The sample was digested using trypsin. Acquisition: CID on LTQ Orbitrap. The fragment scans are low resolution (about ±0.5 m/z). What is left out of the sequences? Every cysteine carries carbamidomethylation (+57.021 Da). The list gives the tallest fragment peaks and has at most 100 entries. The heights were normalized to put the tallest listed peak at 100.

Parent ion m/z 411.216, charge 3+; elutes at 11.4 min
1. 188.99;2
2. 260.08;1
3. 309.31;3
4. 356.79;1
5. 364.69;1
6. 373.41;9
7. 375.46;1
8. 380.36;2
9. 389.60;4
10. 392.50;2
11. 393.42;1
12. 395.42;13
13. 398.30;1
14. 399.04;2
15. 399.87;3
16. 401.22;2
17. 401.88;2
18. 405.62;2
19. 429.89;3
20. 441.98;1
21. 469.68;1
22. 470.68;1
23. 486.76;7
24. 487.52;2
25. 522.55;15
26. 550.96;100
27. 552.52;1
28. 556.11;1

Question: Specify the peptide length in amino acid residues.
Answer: Number of residues: 12.

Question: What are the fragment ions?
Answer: y6++ (309.31); y7++ +Q (373.41); y8++ +I (429.89); y9++ +N (486.76); y10++ +A (522.55); y11++ +G (550.96); b2 +MG (188.99)

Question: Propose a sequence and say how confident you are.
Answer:
#1 MGANIQGAGTRR, secure, 99%

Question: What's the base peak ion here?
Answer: The m/z 550.96 peak is y11++, meaning the last 11 residues (GANIQGAGTRR), charge 2+.

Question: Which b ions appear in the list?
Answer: b2.

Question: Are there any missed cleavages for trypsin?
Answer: Missed cleavage count: 1; located after R11.

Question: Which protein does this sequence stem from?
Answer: UDP-N-acetylglucosamine 1-carboxyvinyltransferase (murA, B2UNJ3), residues 204 to 215.